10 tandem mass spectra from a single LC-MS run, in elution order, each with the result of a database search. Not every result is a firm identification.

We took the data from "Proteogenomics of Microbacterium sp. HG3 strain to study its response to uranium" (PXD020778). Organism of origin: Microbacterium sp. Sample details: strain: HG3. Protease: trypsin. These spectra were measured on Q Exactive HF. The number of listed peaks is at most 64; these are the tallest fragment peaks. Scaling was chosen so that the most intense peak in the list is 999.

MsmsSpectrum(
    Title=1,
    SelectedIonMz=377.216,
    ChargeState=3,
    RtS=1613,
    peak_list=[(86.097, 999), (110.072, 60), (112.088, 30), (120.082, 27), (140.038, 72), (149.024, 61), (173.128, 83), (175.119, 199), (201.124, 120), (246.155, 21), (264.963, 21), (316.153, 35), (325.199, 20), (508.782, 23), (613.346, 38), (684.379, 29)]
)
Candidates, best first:
- VTDALLRGER, probability 35%
- LSDLAGEIRR, probability 30%
- anything else, probability 35%
Identified fragments (first sequence):
| m/z | ion |
|---|---|
| 86.097 | imm(L/I) |
| 175.119 | y1+ |
| 201.124 | b2+ |
| 173.128 | a2+ |
| 613.346 | b6+ |
| 316.153 | b3+ |
| 112.088 | imm(R-NH3) |

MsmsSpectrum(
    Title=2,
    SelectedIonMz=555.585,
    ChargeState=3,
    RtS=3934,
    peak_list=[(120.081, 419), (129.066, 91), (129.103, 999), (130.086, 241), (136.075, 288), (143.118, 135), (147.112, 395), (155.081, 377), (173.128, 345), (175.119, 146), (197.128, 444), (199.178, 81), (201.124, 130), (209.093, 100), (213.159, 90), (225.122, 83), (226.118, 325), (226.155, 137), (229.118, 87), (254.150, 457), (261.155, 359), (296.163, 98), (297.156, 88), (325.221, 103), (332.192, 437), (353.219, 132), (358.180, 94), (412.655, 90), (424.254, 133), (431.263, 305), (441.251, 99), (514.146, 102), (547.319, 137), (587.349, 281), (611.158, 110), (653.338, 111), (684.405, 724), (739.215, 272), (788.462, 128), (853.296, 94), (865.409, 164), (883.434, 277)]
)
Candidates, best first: unassigned

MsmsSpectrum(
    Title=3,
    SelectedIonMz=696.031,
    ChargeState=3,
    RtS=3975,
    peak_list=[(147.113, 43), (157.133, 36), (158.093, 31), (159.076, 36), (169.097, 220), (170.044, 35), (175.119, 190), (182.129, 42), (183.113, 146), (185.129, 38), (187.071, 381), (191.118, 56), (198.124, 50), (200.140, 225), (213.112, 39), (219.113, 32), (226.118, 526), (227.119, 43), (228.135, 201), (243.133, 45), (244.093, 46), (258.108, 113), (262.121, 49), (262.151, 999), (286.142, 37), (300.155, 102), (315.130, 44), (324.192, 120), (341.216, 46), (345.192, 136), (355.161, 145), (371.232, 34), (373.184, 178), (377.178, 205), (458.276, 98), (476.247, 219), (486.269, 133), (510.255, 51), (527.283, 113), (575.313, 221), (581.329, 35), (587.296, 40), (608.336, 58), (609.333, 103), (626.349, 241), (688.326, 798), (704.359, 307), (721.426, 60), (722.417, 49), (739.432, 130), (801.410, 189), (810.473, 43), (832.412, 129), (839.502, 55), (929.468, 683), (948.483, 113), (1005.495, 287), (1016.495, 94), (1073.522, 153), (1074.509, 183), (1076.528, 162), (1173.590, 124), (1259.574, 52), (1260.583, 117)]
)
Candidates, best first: no confident match
Part of the spectrum fits: FAPAGFLPSAEER, 2+, precursor 696.35. Ions: y1+ 175.119, b2+ 219.113, y6+ 688.326, y7+ 801.410, y8+ 948.483, y9+ 1005.495, y11+ 1173.590

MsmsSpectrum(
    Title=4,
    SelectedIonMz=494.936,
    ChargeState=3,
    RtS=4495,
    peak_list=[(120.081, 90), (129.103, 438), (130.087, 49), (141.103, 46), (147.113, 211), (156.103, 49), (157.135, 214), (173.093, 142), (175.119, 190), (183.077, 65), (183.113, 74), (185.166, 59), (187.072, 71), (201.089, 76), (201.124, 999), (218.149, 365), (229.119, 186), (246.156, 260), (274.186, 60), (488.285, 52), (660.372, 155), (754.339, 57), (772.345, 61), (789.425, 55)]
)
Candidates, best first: no reliable match

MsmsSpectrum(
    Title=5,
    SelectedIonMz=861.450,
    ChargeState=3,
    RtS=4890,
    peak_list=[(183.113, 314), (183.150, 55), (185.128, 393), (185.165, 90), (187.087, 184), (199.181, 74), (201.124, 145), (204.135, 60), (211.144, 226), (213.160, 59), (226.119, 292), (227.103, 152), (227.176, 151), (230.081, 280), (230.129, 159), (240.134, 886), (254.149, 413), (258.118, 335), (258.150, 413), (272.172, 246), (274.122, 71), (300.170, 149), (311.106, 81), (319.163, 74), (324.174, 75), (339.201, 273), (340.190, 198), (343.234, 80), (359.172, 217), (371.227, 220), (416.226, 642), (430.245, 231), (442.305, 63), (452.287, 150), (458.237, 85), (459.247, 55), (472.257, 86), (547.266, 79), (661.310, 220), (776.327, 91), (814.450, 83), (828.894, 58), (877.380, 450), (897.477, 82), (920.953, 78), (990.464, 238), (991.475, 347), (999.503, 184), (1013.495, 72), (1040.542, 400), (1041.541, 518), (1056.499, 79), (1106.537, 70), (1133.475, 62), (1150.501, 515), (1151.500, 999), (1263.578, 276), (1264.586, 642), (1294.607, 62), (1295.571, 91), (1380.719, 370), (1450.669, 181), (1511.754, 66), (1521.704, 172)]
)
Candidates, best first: unknown
Part of the spectrum fits: VTAWLC(+57.02)ITDNMPSGR, 2+, precursor 860.91. Ions: b2+ 201.124, y4+ 416.226, b4+ 458.237, y5+ 547.266, y6+ 661.310, y8+ 877.380, y9+ 990.464, y10+ 1150.501, y11+ 1263.578

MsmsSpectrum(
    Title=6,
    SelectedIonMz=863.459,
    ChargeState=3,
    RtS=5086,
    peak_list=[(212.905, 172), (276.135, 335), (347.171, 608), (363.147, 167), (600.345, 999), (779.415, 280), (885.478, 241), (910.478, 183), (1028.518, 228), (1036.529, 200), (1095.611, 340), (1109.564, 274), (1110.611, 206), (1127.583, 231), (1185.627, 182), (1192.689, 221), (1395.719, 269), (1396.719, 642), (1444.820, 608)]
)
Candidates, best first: unidentified
Part of the spectrum fits: GEDRLTVAWVGPNPPLAVDPTGAVR, 3+, precursor 863.13. Ions: y6+ 600.345, y9+ 885.478, b9+ 1028.518, y11+ 1095.611, b10+ 1127.583

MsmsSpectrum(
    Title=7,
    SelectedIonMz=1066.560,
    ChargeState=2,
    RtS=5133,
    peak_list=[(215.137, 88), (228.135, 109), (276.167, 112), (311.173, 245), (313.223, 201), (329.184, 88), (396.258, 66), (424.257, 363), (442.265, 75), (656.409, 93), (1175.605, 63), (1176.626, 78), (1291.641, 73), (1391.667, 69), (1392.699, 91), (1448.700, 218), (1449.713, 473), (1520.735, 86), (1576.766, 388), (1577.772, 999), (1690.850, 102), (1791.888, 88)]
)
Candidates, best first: unidentified
Part of the spectrum fits: IGGLTIGAGTDTASEMGPLITR, 2+, precursor 1066.05. Ions: b3+ 228.135, y2+ 276.167, b5+ 442.265, y6+ 656.409, y11+ 1175.605, y14+ 1448.700, y16+ 1576.766

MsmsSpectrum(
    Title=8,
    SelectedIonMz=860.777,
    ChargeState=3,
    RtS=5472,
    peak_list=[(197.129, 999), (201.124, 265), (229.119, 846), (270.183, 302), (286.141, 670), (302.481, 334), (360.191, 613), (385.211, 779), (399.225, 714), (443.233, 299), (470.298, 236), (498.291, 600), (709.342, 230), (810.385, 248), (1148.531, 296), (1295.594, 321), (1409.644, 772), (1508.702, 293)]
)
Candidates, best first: no reliable match
Part of the spectrum fits: IGVEVLPVYTVNFSNHTGYGAWR, 3+, precursor 860.44. Ions: b3+ 270.183, b4+ 399.225, b5+ 498.291, y6+ 709.342, y7+ 810.385, y11+ 1295.594, y13+ 1508.702

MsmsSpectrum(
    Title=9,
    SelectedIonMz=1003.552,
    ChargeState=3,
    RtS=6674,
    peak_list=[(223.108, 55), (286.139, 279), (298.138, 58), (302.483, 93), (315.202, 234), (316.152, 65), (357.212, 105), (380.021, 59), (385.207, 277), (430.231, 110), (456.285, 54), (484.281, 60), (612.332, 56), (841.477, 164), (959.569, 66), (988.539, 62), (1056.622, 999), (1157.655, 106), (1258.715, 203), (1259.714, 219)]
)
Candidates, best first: no peptide assigned

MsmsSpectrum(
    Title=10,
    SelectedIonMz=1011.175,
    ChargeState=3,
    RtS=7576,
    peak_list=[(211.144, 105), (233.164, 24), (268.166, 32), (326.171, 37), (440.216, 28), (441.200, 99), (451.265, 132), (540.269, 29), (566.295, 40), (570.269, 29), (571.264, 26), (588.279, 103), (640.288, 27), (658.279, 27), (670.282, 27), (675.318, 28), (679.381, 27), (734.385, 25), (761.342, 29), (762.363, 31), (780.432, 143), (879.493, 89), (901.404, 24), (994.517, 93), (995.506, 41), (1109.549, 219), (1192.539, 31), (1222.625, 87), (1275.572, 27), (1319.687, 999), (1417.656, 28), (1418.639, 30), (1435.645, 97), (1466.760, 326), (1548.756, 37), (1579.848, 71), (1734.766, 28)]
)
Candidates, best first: unknown